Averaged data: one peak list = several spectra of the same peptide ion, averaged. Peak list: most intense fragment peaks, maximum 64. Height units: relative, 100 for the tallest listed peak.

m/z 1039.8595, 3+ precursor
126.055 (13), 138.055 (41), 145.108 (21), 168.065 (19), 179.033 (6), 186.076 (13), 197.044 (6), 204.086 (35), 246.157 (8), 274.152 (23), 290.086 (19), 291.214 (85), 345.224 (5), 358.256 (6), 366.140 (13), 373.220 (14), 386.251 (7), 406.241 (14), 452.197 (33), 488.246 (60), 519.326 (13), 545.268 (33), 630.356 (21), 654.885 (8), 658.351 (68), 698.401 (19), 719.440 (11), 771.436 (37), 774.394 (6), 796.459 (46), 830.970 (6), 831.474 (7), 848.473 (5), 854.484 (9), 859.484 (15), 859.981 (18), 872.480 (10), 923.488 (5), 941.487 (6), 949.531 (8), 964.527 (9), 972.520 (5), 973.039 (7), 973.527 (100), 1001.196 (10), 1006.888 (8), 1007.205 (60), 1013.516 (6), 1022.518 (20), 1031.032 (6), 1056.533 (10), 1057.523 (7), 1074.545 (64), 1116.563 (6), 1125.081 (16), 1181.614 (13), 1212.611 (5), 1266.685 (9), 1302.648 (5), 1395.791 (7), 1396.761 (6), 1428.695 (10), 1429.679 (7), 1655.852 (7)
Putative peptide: (itraq4)-EVDGLLTSDPMGS(ph)PVSSK(itraq4)TESILDK(itraq4) [0.99]
Mods: an iTRAQ 4-plex tag on the N-terminus, phosphorylation on S13, an iTRAQ 4-plex tag on K18 and an iTRAQ 4-plex tag on K25
Chemical formula: C122[13C]9H222N30[15N]3O49PS
Intensity explained: 73%
Bonds covered: 16 of 24
Source protein: Ataxin-2-like protein (Atxn2l, Q7TQH0)
Order taken from the database: S8-D9, P10-S13, P14-V15, S17-K18, T19-E20, S21-I22
Explained peaks: 145.108 -> whole tag; 246.157 -> a1; 274.152 -> b1; 291.214 -> y1; 345.224 -> a2; 373.220 -> b2; 406.241 -> y2; 488.246 -> b3; 519.326 -> y3; 545.268 -> b4; 630.356 -> a5; 654.885 -> y9++; 658.351 -> b5; 698.401 -> y10++; 719.440 -> y5; 771.436 -> b6; 796.459 -> y12++; 830.970 -> y13-H3PO4++; 831.474 -> y13-H3PO4++ iso1; 859.484 -> y14-H3PO4++; 859.981 -> y14-H3PO4++ iso1; 872.480 -> b7; 949.531 -> y7; 973.527 -> y16-H3PO4++; 1007.205 -> prec-H3PO4+++; 1013.516 -> y16-H2O++; 1022.518 -> y16++; 1031.032 -> y17-H3PO4++; 1056.533 -> b9-H2O; 1057.523 -> b9-H2O iso1; 1074.545 -> b9; 1125.081 -> y19-H3PO4++; 1181.614 -> y20-H3PO4++; 1266.685 -> y22-H3PO4++; 1395.791 -> y10

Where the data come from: Material from Mus musculus was analysed. Ions fragmented via HCD.